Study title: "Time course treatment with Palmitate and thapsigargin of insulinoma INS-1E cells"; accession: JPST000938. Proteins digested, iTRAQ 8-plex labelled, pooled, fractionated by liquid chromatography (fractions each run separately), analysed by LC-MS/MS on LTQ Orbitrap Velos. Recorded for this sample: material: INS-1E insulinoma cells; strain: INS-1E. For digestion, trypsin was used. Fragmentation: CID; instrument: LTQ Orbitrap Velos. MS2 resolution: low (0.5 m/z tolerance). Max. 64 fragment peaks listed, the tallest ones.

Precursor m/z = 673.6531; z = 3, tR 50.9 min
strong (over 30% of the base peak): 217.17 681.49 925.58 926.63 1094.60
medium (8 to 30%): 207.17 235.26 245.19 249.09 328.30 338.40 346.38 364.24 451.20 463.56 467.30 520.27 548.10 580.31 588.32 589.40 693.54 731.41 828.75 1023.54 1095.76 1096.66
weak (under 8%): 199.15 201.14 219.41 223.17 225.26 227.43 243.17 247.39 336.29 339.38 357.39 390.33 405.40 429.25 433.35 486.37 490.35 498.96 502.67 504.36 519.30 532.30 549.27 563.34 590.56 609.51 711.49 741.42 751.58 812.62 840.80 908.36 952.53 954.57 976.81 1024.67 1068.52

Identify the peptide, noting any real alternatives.
[Acetyl]-SSFSSEERAAPFTLEYR (0.99)

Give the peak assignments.
338.40 = y_2, 467.30 = y_3, 580.31 = y_4, 681.49 = y_5, 925.58 = y_7, 463.56 = y_7^2, 498.96 = y_8^2, 741.42 = y_12^2, 828.75 = y_14^2, 217.17 = b_2, 364.24 = b_3, 451.20 = b_4, 952.53 = b_8, 1023.54 = b_9, 1094.60 = b_10, 548.10 = b_10^2, 563.34 = y_4-NH3, 199.15 = b_2-H2O, 433.35 = b_4-H2O, 520.27 = b_5-H2O, 336.29 = a_3, 926.63 = y_7 M+1, 1024.67 = b_9 M+1, 1095.76 = b_10 M+1

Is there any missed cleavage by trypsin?
Count: 1. Location: after R8.